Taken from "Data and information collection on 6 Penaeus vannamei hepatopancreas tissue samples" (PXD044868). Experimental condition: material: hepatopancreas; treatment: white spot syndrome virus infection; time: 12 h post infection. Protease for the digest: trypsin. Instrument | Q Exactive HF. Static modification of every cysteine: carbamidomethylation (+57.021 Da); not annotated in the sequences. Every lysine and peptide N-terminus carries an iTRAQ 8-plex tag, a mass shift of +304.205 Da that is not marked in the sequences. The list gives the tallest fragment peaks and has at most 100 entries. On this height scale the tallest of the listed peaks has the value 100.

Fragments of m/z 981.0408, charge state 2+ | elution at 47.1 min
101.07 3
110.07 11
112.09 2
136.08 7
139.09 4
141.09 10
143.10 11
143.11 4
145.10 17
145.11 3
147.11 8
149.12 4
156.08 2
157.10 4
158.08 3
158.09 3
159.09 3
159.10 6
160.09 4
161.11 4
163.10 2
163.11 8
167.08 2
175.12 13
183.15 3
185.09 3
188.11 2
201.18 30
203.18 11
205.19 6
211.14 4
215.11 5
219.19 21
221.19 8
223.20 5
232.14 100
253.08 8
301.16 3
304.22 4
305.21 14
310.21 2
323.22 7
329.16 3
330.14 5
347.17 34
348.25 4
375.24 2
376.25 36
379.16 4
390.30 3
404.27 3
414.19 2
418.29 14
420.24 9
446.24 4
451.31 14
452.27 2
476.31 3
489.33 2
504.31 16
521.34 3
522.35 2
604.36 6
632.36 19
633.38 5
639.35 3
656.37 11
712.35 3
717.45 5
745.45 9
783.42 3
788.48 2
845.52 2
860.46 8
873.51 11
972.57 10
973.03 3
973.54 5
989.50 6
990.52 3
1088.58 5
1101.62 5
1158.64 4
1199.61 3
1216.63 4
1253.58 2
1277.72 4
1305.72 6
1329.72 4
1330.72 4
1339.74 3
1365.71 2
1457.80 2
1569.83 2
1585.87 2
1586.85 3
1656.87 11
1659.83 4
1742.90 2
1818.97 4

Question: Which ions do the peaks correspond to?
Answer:
  175.12 y1 +R
  232.14 y2 +G
  347.17 y3 +N[Deamidated]
  446.24 y4 +V
  656.37 y6 +PL
  860.46 y8 +GF
  989.50 y9 +E
  1088.58 y10 +V
  1216.63 y11 +Q
  1329.72 y12 +L
  376.25 b1 +A
  504.31 b2 +Q
  632.36 b3 +Q
  745.45 b4 +L
  873.51 b5 +Q
  972.57 b6 +V
  1101.62 b7 +E
  1158.64 b8 +G
  1305.72 b9 +F
  158.09 y1-NH3
  215.11 y2-NH3
  329.16 y3-H2O
  330.14 y3-NH3
  639.35 y6-NH3
  1199.61 y11-NH3
  348.25 a1
  476.31 a2
  604.36 a3
  717.45 a4
  1277.72 a9
  183.15 int PL-CO
  211.14 int PL
  310.21 int PLV
  101.07 imm Q
  112.09 imm R-NH3
  1330.72 y12 isotope

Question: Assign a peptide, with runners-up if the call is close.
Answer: AQQLQVEGFPLVN[Deamidated]GR
P(correct): 99%
Not ruled out: n/a

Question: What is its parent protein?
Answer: Guanine nucleotide exchange factor VAV2 (C7M84_024700, A0A423U096), residues 128 to 142.